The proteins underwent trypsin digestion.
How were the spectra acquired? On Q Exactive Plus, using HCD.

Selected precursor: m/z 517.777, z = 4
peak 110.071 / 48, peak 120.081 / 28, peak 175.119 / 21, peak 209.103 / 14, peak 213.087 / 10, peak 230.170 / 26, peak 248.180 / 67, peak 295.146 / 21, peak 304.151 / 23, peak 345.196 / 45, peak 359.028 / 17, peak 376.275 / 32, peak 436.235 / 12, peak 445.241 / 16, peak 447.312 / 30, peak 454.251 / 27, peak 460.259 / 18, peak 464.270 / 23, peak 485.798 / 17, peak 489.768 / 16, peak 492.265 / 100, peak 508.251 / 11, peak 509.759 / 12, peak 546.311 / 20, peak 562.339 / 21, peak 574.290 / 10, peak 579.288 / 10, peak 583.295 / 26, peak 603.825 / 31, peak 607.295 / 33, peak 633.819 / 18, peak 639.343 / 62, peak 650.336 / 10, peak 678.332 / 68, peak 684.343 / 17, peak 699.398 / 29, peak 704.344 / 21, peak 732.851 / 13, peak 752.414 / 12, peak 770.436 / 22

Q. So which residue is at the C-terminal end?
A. It is lysine (K).

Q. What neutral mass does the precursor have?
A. 2067.079 Da [(m/z − 1.00728) × 4].

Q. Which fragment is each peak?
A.
376.275  y1 +K[TMT6plex]
447.312  y2 +A
562.339  y3 +D
699.398  y4 +H
770.436  y5 +A
454.251  y6^2+ +H
489.768  y7^2+ +A
546.311  y8^2+ +L
603.825  y9^2+ +D
639.343  y10^2+ +A
460.259  b2 +[TMT6plex]-ET
607.295  b3 +M[Oxidation]
678.332  b4 +A
445.241  y6-18^2+
650.336  a4
209.103  AH internal
110.071  Imm-H
230.170  cleaved tag

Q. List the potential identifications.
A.
1. [TMT6plex]-ETM[Oxidation]ALADLAHAHDAK[TMT6plex]: 0.99

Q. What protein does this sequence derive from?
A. U32 family peptidase (E8L03_19440, A0ABX6NJX4), residues 57 to 71 (shared; other genes: 1).

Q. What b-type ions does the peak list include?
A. b2, b3 and b4.

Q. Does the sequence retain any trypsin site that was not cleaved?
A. Zero missed sites.